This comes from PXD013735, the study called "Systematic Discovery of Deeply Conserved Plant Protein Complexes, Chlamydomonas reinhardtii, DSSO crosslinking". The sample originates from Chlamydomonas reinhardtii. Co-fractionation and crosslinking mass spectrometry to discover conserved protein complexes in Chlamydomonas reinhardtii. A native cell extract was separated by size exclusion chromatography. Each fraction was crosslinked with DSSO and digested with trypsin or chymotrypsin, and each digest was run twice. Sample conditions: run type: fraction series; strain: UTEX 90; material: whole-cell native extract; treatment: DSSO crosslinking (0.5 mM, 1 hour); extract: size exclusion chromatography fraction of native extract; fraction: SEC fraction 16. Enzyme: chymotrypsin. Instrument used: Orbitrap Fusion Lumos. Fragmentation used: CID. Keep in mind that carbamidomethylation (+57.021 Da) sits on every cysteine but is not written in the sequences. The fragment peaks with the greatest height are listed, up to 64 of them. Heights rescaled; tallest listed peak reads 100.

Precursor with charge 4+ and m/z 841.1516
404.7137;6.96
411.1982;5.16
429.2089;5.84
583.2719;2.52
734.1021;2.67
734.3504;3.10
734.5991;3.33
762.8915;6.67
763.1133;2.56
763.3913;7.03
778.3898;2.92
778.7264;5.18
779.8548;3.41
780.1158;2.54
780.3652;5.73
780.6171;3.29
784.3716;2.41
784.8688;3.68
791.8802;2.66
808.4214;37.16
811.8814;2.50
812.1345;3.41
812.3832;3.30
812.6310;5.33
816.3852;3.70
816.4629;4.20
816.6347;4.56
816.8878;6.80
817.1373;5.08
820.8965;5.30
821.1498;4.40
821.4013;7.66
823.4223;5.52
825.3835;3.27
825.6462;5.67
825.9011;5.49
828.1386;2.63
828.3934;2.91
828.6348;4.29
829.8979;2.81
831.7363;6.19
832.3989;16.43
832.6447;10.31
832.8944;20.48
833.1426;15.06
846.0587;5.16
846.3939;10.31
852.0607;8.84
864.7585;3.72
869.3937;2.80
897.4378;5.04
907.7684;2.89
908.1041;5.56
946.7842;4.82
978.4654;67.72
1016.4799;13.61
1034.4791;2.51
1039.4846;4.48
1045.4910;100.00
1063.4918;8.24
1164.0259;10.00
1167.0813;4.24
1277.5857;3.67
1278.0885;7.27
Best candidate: VQSNPDEVCPAGWKPGDKTM(+15.99)KPDPKGSKEY - strong
Elemental formula: C145H225N39O49S2; Monoisotopic mass: 3360.5755 Da; Bond coverage: 12 of 29; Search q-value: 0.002; Protein's organism: Chlamydomonas reinhardtii; Observed mass: 3360.577 Da
Peak annotations: 1045.4910 = y_28^3, 978.4654 = y_26^3, 808.4214 = y_7, 1016.4799 = y_27^3, 852.0607 = b_23^3, 1278.0885 = b_23^2 isotope, 763.3913 = y_13^2 isotope, 404.7137 = y_7^2, 816.8878 = y_29^4 2nd isotope, 762.8915 = y_13^2, 831.7363 = y_22^3, 429.2089 = b_4, 908.1041 = y_24^3 isotope, 778.7264 = y_21^3 isotope, 411.1982 = b_4-H2O, 817.1373 = y_29^4 3rd isotope, 897.4378 = y_16^2, 816.6347 = y_29^4 isotope, 1167.0813 = y_21^2, 864.7585 = y_23^3, 816.3852 = y_29^4, 784.8688 = b_14^2, 1277.5857 = b_23^2, 812.3832 = y_14-NH3^2 isotope, 778.3898 = y_21^3, 907.7684 = y_24^3, 869.3937 = b_8, 583.2719 = y_5, 811.8814 = y_14-NH3^2, 784.3716 = y_28^4